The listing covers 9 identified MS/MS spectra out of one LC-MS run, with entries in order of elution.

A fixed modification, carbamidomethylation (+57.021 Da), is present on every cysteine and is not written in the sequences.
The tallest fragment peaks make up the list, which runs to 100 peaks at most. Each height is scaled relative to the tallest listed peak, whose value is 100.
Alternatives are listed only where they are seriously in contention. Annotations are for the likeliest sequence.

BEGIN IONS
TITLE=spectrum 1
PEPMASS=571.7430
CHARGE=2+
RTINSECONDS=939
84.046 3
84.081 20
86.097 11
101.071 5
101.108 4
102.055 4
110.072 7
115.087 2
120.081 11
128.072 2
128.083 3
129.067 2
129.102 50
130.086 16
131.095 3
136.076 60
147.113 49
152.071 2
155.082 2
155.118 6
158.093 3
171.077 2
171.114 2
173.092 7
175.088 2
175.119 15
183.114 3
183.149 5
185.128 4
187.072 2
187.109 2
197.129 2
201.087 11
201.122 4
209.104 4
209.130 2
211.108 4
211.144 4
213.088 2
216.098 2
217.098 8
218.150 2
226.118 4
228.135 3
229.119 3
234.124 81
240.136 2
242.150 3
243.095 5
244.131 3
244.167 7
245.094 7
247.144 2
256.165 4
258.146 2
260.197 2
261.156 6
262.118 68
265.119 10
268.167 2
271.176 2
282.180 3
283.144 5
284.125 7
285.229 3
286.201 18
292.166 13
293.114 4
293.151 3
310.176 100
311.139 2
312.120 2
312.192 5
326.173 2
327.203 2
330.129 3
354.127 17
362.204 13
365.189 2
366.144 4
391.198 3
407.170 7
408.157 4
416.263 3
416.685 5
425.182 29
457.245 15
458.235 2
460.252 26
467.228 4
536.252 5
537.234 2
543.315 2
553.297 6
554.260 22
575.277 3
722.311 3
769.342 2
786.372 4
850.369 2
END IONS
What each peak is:
y1 +R 175.119
y4 +PST 460.252
y5 +D 575.277
y6 +M[+15.9949] 722.311
y7 +Q 850.369
b2 +YE 293.114
y1-17 158.093
y7-64 786.372
y7-18^2+ 416.685
a2 265.119
Imm-E-18 84.046
Imm-Q 101.071
Imm-E 102.055
Imm-Y 136.076
Call: YEQM[+15.9949]DPSTR 0.90
Precursor error: +0.4 ppm; Explained intensity: 16%; Protein's organism: Caenorhabditis elegans; Neutral mass: 1141.471 Da

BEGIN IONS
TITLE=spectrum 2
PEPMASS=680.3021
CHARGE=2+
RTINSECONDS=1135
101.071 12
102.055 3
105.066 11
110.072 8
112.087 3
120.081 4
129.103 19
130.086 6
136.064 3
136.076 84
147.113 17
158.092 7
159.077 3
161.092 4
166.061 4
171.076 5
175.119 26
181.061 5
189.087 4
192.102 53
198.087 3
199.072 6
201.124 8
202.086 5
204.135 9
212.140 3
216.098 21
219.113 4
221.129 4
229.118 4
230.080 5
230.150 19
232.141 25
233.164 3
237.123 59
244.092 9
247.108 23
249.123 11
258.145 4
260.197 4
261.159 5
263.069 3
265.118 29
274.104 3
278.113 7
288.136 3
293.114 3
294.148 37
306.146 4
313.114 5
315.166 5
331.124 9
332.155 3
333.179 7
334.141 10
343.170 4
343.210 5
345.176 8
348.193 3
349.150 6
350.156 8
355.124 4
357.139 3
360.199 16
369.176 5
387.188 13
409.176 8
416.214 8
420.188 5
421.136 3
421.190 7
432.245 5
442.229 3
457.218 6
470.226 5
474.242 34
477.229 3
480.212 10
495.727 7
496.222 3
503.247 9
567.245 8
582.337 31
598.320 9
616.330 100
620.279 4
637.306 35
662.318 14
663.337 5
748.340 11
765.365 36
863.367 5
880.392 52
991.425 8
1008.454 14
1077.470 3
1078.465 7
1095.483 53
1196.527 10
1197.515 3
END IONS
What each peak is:
y1 +R 175.119
y2 +G 232.141
y3 +Q 360.199
y4 +N 474.242
y5 +Y 637.306
y6 +Q 765.365
y7 +D 880.392
y8 +Q 1008.454
y9 +S 1095.483
y10 +T 1196.527
b2 +YT 265.118
b4 +SQ 480.212
y1-17 158.092
y3-17 343.170
y4-17 457.218
y5-17 620.279
y6-17 748.340
y7-17 863.367
y8-17 991.425
y8-18^2+ 495.727
y9-18 1077.470
y9-17 1078.465
b2-18 247.108
b3-18 334.141
a2 237.123
TS-28 internal 161.092
TS-18 internal 171.076
TS internal 189.087
SQ-18 internal 198.087
SQ internal 216.098
QD internal 244.092
YN internal 278.113
SQD-18 internal 313.114
SQD internal 331.124
Imm-Q 101.071
Imm-R-17 112.087
Imm-Y 136.076
Call: YTSQDQYNQGR 0.99
Precursor error: +3.3 ppm; Explained intensity: 53%; Protein's organism: Caenorhabditis elegans; Neutral mass: 1358.590 Da

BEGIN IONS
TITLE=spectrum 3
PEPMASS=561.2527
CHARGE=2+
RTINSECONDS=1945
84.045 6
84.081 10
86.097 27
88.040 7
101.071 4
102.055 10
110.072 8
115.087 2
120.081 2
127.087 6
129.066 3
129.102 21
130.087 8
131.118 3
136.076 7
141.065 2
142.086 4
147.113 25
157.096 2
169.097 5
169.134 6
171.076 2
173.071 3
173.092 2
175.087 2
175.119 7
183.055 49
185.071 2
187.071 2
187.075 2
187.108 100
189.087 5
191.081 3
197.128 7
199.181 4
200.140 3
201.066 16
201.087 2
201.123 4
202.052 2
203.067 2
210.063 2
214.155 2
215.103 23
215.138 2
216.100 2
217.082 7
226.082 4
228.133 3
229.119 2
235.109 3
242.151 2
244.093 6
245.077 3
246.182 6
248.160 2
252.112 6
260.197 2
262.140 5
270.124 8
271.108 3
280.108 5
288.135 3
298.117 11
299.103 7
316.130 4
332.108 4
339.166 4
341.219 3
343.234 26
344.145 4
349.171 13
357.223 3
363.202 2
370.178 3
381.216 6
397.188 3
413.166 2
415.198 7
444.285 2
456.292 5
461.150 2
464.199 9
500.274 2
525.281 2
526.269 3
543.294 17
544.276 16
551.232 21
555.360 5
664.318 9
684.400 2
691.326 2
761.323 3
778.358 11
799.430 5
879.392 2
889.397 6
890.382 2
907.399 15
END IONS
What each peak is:
y1 +K 147.113
y2 +D 262.140
y3 +S 349.171
y4 +D 464.199
y5 +S 551.232
y6 +L 664.318
y7 +N 778.358
y8 +E 907.399
b2 +DV 215.103
b3 +E 344.145
y1-18 129.102
y1-17 130.087
y7-17 761.323
y8-18 889.397
y8-17 890.382
a1 88.040
a2 187.108
Imm-E-18 84.045
Imm-K-17 84.081
Imm-L/I 86.097
Imm-E 102.055
Call: DVENLSDSDK 0.99
Precursor error: +2.2 ppm; Explained intensity: 46%; Protein's organism: Caenorhabditis elegans; Neutral mass: 1120.491 Da

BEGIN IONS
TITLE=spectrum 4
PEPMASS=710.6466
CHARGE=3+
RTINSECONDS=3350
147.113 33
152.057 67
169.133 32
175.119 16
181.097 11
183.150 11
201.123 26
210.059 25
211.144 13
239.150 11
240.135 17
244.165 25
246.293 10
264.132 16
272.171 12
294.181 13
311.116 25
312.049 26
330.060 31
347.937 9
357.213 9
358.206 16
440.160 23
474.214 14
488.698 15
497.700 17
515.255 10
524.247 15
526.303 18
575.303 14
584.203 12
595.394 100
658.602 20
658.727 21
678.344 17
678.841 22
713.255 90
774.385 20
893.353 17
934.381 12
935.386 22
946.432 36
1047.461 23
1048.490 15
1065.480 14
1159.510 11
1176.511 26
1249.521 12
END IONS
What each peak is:
y1 +K 147.113
y2 +F 294.181
y7 774.385
y9 +GD 946.432
y10^2+ +T 524.247
b2 +[+42.0106]-MH 311.116
b3 +E 440.160
b6 +SGE 713.255
b8-18 893.353
b9-18^2+ 497.700
Call: [+42.0106]-MHESGEPTTATGDASANHFK 0.90
Precursor error: +2.8 ppm; Explained intensity: 27%; Protein's organism: Caenorhabditis elegans; Neutral mass: 2128.918 Da

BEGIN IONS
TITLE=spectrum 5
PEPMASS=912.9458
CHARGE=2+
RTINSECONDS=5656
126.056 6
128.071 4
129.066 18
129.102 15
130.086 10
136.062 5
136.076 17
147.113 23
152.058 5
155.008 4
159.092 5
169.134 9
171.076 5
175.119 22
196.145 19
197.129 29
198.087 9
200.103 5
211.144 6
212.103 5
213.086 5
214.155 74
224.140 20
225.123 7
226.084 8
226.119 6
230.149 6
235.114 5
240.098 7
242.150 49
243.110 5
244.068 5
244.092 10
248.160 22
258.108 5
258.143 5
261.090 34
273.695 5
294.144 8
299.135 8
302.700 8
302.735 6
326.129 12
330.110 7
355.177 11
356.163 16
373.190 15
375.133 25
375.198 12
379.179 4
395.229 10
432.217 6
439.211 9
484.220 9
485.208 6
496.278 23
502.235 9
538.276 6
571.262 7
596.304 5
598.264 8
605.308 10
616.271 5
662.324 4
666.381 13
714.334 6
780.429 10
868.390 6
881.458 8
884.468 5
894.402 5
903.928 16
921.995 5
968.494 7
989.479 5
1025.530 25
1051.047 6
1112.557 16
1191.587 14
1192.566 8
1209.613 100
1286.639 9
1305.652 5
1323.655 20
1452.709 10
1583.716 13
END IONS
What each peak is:
y1 +K 147.113
y2 +T 248.160
y3 +F 395.229
y4 +T 496.278
y6 +GL 666.381
y7 +N 780.429
y8 +T 881.458
y9 +S 968.494
y10 +G 1025.530
y11 +S 1112.557
y12 +P 1209.613
y12^2+ 605.308
y13 +N 1323.655
y13^2+ 662.324
y14 +E 1452.709
y15 +M 1583.716
b2 +QI 242.150
b3 +M 373.190
b4 +E 502.235
b5 +N 616.271
y1-18 129.102
y1-17 130.086
y2-18 230.149
y12-18 1191.587
y12-17 1192.566
y12-18^2+ 596.304
y13-18 1305.652
b2-18 224.140
b2-17 225.123
b3-18 355.177
b3-17 356.163
b4-18 484.220
b4-17 485.208
b5-18 598.264
a2 214.155
precursor-18^2+ 903.928
NP internal 212.103
EN-18 internal 226.084
EN internal 244.092
ME internal 261.090
NPS internal 299.135
MEN internal 375.133
Call: QIMENPSGSTNGLTFTK 0.99
Precursor error: +2.6 ppm; Explained intensity: 67%; Protein's organism: Caenorhabditis elegans; Neutral mass: 1823.877 Da

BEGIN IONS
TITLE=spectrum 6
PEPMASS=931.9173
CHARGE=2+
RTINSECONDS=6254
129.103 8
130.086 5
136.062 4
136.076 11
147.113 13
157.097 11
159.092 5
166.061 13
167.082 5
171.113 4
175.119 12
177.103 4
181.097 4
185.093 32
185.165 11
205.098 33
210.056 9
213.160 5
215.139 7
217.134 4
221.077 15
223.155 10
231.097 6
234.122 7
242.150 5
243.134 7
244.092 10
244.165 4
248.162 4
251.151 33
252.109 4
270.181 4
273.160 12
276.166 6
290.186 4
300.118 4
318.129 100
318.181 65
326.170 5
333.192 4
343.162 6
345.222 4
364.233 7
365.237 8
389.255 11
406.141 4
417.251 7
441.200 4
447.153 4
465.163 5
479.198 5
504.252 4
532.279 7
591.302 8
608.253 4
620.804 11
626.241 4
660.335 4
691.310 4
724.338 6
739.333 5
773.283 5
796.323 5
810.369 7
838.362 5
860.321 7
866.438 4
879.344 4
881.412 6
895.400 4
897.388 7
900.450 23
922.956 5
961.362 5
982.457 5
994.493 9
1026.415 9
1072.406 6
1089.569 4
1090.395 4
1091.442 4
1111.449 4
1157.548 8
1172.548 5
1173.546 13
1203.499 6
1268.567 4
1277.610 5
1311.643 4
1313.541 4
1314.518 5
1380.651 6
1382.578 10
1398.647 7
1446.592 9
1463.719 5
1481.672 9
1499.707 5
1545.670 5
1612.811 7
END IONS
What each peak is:
y2 +SD 221.077
y3 +P 318.129
y4 +M[+15.9949] 465.163
y8 860.321
y9 +T 961.362
y10 +E 1090.395
y11 +I 1203.499
y13 +DQ 1446.592
b2 +FG 205.098
b3 +L 318.181
b4 +V 417.251
b5 +D 532.279
b6 +Q 660.335
b12 1311.643
b13 +S 1398.647
b14 +M[+15.9949] 1545.670
y3-18 300.118
y4-18 447.153
y8-64 796.323
y10-64 1026.415
y10-18 1072.406
y12-18 1313.541
y12-17 1314.518
y13-64 1382.578
b13-18 1380.651
b13-17^2+ 691.310
a2 177.103
a3 290.186
a4 389.255
GLV internal 270.181
VDQ internal 343.162
NGSM[+15.9949] internal 406.141
Call: FGLVDQIETHNGSM[+15.9949]PSD 0.99
Precursor error: +2.6 ppm; Explained intensity: 42%; Protein's organism: Caenorhabditis elegans; Neutral mass: 1861.820 Da

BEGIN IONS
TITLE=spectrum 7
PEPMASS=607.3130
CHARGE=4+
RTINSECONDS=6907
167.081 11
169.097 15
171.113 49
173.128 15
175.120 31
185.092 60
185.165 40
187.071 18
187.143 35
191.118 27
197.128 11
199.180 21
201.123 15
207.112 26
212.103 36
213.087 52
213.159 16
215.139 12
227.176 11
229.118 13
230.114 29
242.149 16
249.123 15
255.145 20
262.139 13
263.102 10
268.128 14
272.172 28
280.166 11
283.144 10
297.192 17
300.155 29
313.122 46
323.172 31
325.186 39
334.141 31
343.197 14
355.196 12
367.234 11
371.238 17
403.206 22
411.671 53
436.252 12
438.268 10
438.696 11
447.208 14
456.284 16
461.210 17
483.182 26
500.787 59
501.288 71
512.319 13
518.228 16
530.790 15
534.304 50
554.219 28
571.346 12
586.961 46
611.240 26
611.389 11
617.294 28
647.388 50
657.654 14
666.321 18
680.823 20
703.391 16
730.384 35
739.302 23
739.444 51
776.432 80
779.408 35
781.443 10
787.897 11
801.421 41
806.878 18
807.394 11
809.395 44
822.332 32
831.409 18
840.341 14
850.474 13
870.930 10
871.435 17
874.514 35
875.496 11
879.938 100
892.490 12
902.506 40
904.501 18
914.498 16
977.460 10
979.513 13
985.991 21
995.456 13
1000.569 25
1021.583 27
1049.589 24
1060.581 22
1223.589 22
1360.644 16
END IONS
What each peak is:
y2 +DK 262.139
y10 1223.589
y11 +H 1360.644
y11^2+ 680.823
y13^2+ +TL 787.897
y14^2+ +S 831.409
y15^2+ +P 879.938
y15^3+ 586.961
y17^2+ +PD 985.991
y17^3+ 657.654
b2 +LG 171.113
b3 +A 242.149
b4 +T 343.197
b5 +L 456.284
y15-18^2+ 870.930
y15-17^2+ 871.435
y17-17^2+ 977.460
b4-18 325.186
b5-18 438.268
Call: LGATLPDPSTLHTEEAREVFDK 0.90
Precursor error: +4.3 ppm; Explained intensity: 19%; Protein's organism: Caenorhabditis elegans; Neutral mass: 2425.223 Da

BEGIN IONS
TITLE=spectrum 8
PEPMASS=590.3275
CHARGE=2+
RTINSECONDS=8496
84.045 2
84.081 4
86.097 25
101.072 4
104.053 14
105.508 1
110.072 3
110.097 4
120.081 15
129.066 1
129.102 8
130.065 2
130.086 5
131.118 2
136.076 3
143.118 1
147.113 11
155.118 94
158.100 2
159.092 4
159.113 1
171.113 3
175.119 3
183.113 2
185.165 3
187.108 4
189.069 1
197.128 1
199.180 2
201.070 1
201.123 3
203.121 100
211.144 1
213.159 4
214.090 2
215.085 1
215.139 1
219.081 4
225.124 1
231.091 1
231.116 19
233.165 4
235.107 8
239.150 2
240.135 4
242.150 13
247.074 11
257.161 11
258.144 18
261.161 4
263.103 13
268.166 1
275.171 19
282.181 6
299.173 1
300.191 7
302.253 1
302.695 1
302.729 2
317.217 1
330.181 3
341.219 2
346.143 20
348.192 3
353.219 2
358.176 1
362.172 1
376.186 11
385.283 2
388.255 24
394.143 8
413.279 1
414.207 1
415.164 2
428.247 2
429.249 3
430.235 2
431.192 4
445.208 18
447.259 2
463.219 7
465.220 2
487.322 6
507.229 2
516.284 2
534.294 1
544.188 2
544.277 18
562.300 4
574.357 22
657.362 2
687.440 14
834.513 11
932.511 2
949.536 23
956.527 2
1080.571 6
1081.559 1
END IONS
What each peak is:
y1 +K 147.113
y2 +Q 275.171
y3 +I 388.255
y4 +V 487.322
y5 +S 574.357
y6 +L 687.440
y7 +F 834.513
y8 +D 949.536
y9 +M 1080.571
b2 +VM 231.116
b3 +D 346.143
y1-18 129.102
y1-17 130.086
y2-18 257.161
y2-17 258.144
y8-17 932.511
a2 203.121
SV-28 internal 159.113
LS-18 internal 183.113
VI-28 internal 185.165
SV internal 187.108
LS internal 201.123
VI internal 213.159
MD-28 internal 219.081
FL-28 internal 233.165
DF-28 internal 235.107
IQ internal 242.150
MD internal 247.074
FL internal 261.161
DF internal 263.103
LSV-18 internal 282.181
LSV internal 300.191
FLS-18 internal 330.181
VIQ internal 341.219
FLS internal 348.192
DFL internal 376.186
MDF internal 394.143
LSVI internal 413.279
SVIQ internal 428.247
FLSV internal 447.259
DFLS internal 463.219
MDFL internal 507.229
Imm-Q-17 84.045
Imm-K-17 84.081
Imm-L/I 86.097
Imm-Q 101.072
Imm-M 104.053
Imm-F 120.081
Call: VMDFLSVIQK 0.99
Precursor error: +3.0 ppm; Explained intensity: 70%; Protein's organism: Caenorhabditis elegans; Neutral mass: 1178.640 Da

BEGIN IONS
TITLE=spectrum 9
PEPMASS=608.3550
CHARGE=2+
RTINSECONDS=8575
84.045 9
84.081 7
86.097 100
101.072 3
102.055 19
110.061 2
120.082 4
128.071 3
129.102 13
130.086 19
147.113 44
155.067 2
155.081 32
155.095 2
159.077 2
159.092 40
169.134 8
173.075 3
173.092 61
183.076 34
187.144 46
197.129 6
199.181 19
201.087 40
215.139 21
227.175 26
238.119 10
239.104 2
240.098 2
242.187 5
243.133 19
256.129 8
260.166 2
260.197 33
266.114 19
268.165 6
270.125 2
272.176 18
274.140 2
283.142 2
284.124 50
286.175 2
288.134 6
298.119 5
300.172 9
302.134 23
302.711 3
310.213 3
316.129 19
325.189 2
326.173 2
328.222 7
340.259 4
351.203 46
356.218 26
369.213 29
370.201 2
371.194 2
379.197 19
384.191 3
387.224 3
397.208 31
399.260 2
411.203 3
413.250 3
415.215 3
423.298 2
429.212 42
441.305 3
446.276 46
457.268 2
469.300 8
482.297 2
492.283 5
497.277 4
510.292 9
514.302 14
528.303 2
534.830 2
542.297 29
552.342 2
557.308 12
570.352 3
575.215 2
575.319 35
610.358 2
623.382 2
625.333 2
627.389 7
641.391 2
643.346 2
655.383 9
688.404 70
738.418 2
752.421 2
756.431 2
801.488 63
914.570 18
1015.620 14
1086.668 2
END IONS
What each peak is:
y1 +K 147.113
y2 +I 260.197
y3 +W 446.276
y4 +E 575.319
y5 +L 688.404
y6 +L 801.488
y7 +L 914.570
y8 +T 1015.620
b2 +EA 201.087
b3 +T 302.134
b4 +L 415.215
b5 +L 528.303
b6 +L 641.391
y1-18 129.102
y1-17 130.086
y2-18 242.187
y4-18 557.308
y9-18^2+ 534.830
b2-18 183.076
b3-18 284.124
b4-18 397.208
b5-18 510.292
b6-18 623.382
b7-18 752.421
a1 102.055
a2 173.092
a3 274.140
a4 387.224
TL-28 internal 187.144
TL-18 internal 197.129
LL-28 internal 199.181
TL internal 215.139
LL internal 227.175
LE internal 243.133
ATL-18 internal 268.165
WI-28 internal 272.176
ATL internal 286.175
EW-28 internal 288.134
EW-18 internal 298.119
WI internal 300.172
TLL-18 internal 310.213
EW internal 316.129
TLL internal 328.222
LLL internal 340.259
LLE internal 356.218
ATLL internal 399.260
LEW-18 internal 411.203
LEW internal 429.212
TLLL internal 441.305
LLLE internal 469.300
LLEW internal 542.297
Imm-E-18 84.045
Imm-K-17 84.081
Imm-L/I 86.097
Imm-W 159.092
Call: EATLLLEWIK 0.99
Precursor error: +3.6 ppm; Explained intensity: 80%; Protein's organism: Caenorhabditis elegans; Neutral mass: 1214.695 Da

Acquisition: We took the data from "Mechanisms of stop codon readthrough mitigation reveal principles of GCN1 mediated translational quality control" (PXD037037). The study covers Caenorhabditis elegans and Homo sapiens. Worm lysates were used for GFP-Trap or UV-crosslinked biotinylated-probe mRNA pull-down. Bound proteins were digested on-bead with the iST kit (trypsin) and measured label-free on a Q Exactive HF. Protein digestion was performed with trypsin. Acquisition details: instrument Q Exactive HF, fragmentation HCD.